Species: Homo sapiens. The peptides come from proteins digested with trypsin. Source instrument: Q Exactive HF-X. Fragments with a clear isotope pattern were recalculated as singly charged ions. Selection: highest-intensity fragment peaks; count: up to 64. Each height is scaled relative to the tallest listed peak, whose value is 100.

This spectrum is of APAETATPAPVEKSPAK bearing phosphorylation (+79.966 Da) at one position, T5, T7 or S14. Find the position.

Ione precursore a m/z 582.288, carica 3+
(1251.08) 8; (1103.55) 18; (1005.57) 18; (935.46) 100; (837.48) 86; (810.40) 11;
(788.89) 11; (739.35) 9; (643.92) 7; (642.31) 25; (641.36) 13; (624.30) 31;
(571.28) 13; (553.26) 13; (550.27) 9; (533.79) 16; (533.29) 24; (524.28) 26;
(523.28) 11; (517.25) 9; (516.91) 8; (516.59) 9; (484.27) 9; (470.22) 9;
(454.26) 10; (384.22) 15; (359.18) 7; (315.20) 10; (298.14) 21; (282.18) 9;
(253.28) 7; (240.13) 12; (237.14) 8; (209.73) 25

Compatible with b7 at 642.31, y8 at 935.46 and y10 at 1103.55: S14. Not compatible: T7. A fit to b7 at 642.31, y8 at 935.46 and y10 at 1103.55 is obtained with S14 and not with T5. Site: S14. Peptide: APAETATPAPVEKS(ph)PAK.

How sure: high
Labelled peaks: 240.13 is b3 | 298.14 is int. PAE | 315.20 is y3 | 384.22 is y4-H3PO4 | 470.22 is b5 | 624.30 is b7-H2O | 641.36 is y6-H3PO4 | 642.31 is b7 | 739.35 is b8 | 788.89 is y15^2 | 810.40 is b9 | 837.48 is y8-H3PO4 | 935.46 is y8 | 1005.57 is y10-H3PO4 | 1103.55 is y10